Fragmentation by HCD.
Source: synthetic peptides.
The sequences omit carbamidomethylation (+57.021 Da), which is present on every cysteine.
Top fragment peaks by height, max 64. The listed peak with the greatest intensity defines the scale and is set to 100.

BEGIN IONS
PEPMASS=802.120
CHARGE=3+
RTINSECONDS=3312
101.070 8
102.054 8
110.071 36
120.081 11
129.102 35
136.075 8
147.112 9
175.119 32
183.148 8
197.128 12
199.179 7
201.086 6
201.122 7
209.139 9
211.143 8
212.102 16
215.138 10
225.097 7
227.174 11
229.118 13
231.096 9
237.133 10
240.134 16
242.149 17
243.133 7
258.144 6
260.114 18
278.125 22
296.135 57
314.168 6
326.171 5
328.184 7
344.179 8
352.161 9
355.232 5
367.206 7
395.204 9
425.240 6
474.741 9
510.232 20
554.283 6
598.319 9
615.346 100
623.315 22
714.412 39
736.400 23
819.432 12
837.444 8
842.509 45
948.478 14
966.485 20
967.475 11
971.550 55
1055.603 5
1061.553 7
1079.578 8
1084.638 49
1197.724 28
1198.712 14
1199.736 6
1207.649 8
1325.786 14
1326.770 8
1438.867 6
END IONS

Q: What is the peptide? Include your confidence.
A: ASHVDLLTELQLLEKVPTLER
Assignment confidence: confident

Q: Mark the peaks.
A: 615.346: y5 | 296.135: b3 | 971.550: y8 | 1084.638: y9 | 842.509: y7 | 714.412: y6 | 110.071: H immonium | 175.119: y1 | 1197.724: y10 | 736.400: b7 | 278.125: b3-18 | 623.315: b6 | 966.485: b9 | 510.232: b5 | 242.149: internal LQ | 240.134: internal EK-18 | 1325.786: y11 | 948.478: b9-18 | 229.118: internal DL | 819.432: b8-18 | 197.128: internal VP | 227.174: internal LL | 215.138: internal LT | 237.133: internal HV | 598.319: y5-17 | 352.161: internal HVD | 395.204: b4 | 474.741: b9-18^2 | 209.139: internal HV-28 | 231.096: internal TE | 344.179: internal LTE | 101.070: Q immonium | 1207.649: b11 | 102.054: E immonium | 837.444: b8 | 1079.578: b10 | 1061.553: b10-18 | 367.206: a4 | 225.097: internal SH | 201.122: internal DL-28 | 243.133: internal EL | 199.179: internal LL-28 | 1438.867: y12 | 258.144: internal EK | 326.171: internal LTE-18 | 355.232: internal LQL